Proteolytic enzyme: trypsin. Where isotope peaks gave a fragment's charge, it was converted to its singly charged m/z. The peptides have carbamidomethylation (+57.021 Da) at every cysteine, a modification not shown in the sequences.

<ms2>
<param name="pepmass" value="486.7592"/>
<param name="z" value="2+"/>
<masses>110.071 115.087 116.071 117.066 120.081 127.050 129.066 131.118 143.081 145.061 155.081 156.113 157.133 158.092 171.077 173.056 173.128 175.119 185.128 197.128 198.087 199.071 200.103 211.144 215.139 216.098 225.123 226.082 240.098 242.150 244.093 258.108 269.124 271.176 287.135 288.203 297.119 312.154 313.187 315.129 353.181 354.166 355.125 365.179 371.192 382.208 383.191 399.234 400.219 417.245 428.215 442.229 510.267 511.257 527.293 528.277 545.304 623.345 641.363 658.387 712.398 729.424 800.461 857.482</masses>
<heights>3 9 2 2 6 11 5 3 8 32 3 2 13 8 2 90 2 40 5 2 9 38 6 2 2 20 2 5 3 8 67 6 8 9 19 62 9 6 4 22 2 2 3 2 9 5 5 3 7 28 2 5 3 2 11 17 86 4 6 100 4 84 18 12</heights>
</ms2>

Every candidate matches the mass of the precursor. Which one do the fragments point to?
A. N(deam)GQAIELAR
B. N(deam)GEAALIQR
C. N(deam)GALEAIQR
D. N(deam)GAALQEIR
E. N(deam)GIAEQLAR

Candidate D: N(deam)GAALQEIR. The counts of b and y ions that match are 4 for A, 4 for B, 6 for C, 12 for D and 4 for E.

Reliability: 0.99
Peak labels: int(AA-CO) 115.087, int(GA) 129.066, int(AA) 143.081, a2 145.061, int(AL-CO) 157.133, y1-NH3 158.092, b2 173.056, y1 175.119, int(AL) 185.128, int(GAA) 200.103, a3 216.098, b3-H2O 226.082, int(QE-H2O) 240.098, int(LQ) 242.150, b3 244.093, int(QE) 258.108, y2-NH3 271.176, a4 287.135, y2 288.203, b4-H2O 297.119, int(ALQ) 313.187, b4 315.129, int(LQE-H2O) 353.181, int(LQE) 371.192, y3-H2O 399.234, y3-NH3 400.219, y3 417.245, b5 428.215, int(ALQE) 442.229, y4-H2O 527.293, y4-NH3 528.277, y4 545.304, y5-NH3 641.363, y5 658.387, y6-NH3 712.398, y6 729.424, y7 800.461, y8 857.482